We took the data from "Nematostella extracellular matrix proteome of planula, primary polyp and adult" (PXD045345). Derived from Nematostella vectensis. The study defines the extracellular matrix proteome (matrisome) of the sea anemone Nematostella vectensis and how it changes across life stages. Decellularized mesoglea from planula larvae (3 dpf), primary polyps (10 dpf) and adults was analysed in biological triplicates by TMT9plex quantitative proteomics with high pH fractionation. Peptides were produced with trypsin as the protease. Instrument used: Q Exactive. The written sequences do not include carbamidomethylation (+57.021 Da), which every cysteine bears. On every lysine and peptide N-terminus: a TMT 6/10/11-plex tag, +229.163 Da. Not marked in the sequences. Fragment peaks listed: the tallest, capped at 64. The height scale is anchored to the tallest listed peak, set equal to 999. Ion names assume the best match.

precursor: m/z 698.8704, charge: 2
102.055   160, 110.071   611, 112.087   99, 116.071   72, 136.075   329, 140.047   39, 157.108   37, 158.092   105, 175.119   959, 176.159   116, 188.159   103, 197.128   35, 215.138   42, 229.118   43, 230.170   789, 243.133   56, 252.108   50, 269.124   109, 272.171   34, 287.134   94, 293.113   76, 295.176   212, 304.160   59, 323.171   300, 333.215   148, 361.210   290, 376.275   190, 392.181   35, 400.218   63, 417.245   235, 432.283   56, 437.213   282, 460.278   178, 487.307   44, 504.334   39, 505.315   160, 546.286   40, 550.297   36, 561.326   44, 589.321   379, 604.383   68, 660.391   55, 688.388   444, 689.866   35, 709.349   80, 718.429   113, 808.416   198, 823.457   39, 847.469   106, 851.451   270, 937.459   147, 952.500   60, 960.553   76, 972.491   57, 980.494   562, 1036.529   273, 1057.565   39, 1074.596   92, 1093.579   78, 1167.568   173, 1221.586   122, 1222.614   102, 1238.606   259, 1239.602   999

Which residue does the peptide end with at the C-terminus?
Arginine, symbol R.

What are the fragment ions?
175.119 y1 +R
304.160 y2 +E
417.245 y3 +I
546.286 y4 +E
709.349 y5 +Y
808.416 y6 +V
937.459 y7 +E
1036.529 y8 +V
361.210 b1 +M
460.278 b2 +V
589.321 b3 +E
688.388 b4 +V
851.451 b5 +Y
980.494 b6 +E
1093.579 b7 +I
1222.614 b8 +E
157.108 y1-H2O
158.092 y1-NH3
287.134 y2-NH3
400.218 y3-NH3
333.215 a1
432.283 a2
561.326 a3
660.391 a4
823.457 a5
952.500 a6
689.866 p-H2O^2
215.138 int(EI-CO)
229.118 int(VE)
243.133 int(EI)
293.113 int(YE)
392.181 int(EVY)
102.055 imm E
112.087 imm R-NH3
136.075 imm Y
230.170 cleaved tag

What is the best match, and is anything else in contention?
1. MVEVYEIER: 0.99

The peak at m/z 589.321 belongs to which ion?
That peak, m/z 589.321, is b3: the first 3 residues (MVE), charge 1+.

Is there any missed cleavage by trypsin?
No.

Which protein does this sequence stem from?
2-(3-amino-3-carboxypropyl)histidine synthase subunit 2 (dph2, A7SKJ3), residues 40 to 48.